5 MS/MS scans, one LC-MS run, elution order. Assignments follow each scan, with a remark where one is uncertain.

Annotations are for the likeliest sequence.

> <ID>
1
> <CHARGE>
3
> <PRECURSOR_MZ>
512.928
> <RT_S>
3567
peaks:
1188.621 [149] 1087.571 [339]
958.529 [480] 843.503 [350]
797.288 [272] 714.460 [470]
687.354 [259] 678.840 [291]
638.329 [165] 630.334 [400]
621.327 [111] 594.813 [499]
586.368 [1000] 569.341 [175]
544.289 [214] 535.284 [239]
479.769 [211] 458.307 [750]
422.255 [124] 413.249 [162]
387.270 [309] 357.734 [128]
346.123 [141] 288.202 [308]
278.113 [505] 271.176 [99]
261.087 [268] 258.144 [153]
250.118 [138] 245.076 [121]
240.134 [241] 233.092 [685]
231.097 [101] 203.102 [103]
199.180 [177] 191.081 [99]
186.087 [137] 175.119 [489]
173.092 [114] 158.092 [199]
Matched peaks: y12(2+) at 594.813, y13(2+) at 638.329, y2-17 at 258.144, y12 at 1188.621
Candidate sequences:
1. YPSGSGKDIGAEVQK at M+1 (0.60)
2. another sequence or form (0.40)
Observed mass: 1535.762 Da (M+1 peak)

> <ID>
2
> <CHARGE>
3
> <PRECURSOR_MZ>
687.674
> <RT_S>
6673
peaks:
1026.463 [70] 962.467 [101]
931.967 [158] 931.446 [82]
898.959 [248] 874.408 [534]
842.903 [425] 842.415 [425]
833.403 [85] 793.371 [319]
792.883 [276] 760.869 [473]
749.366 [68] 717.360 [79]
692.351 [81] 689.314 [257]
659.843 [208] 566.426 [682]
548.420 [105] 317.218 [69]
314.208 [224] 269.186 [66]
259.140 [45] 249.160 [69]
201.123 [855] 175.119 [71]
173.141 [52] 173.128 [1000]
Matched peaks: none
Candidate sequences: no peptide assigned
Observed mass: 2060.000 Da

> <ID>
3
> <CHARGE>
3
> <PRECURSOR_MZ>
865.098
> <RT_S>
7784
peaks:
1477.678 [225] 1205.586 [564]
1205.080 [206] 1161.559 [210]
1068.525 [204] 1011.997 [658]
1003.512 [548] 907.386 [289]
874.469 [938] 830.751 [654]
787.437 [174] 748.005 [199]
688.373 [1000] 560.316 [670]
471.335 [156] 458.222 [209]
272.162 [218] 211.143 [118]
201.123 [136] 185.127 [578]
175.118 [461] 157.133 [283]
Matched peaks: y6 at 688.373, y8 at 874.469, y5 at 560.316, y19(2+) at 1011.997, b2 at 185.127, y23(2+) M+1 at 1205.586, y9 at 1003.512, y1 at 175.118, a2 at 157.133, b15 at 1477.678, b3 at 272.162, y22(2+) at 1161.559, b5 at 458.222, y23(2+) at 1205.080, y20(2+) at 1068.525, y7 at 787.437, internal-SL at 201.123
Candidate sequences:
1. IASADLGGRYPSSSDLESVQGSLQR (0.90)
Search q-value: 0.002
Observed mass: 2592.272 Da

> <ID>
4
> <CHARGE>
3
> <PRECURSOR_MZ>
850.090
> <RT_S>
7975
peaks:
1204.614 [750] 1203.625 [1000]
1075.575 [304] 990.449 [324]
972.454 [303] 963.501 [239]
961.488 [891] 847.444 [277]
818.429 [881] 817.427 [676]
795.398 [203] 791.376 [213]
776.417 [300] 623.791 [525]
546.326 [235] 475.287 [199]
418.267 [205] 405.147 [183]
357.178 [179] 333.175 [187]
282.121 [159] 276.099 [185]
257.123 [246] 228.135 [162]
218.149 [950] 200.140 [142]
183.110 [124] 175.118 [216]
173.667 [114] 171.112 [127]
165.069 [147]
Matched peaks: y12 at 1203.625, y2 at 218.149, y10 at 961.488, b10(2+) at 623.791, b8 at 990.449, b8-18 at 972.454, y8 at 776.417, y9 at 847.444, internal-QQ at 257.123, y6 at 546.326, y4 at 418.267, y5 at 475.287, b2 at 276.099, b3 at 405.147, internal-QVE at 357.178, internal-QV at 228.135, y2-18 at 200.140
Candidate sequences:
1. M[Oxidation]QQ[Deamidated]KQDTIQQVEINATEAGSLAK (0.70)
2. M[Oxidation]QQKQ[Deamidated]DTIQQVEINATEAGSLAK (0.15)
3. M[Oxidation]Q[Deamidated]QKQDTIQQVEINATEAGSLAK (0.10)
Localization is not certain.
Observed mass: 2547.248 Da

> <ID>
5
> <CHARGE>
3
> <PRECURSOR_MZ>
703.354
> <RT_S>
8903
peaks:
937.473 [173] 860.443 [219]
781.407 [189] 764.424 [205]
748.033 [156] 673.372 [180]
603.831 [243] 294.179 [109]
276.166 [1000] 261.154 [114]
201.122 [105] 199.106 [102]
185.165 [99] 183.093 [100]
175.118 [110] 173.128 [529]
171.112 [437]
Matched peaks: y2 at 276.166, b2 at 171.112, y16(2+) at 860.443, y14(2+) at 781.407, y12(2+) at 673.372, y1 at 175.118
Candidate sequences:
1. AVAM[Oxidation]SATDGLVRGMEVVD[Methyl]TR (0.15)
2. AVAM[Oxidation]SATDGLVR[Methyl]GMEVVDTR (0.10)
3. AVAM[Oxidation]SATDGLVRGME[Methyl]VVDTR (0.10)
4. another sequence or form (0.65)
Localization is not certain.
Observed mass: 2107.040 Da

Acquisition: Field populations of the nitrogen-fixing cyanobacterium Trichodesmium were sampled over a diel cycle in the subtropical Atlantic to follow day-night oscillations of the proteome. Colonies were collected in biological triplicate at several time points, and the study asks how photosynthesis and nitrogen fixation can occur together during the day. Sample conditions: organism: Trichodesmium; material: colonies of mixed morphology; setting: open ocean surface, subtropical Atlantic; extract: SDS protein extract, tryptic digest. Peptides were generated by digestion with trypsin. Instrument used: Q Exactive HF.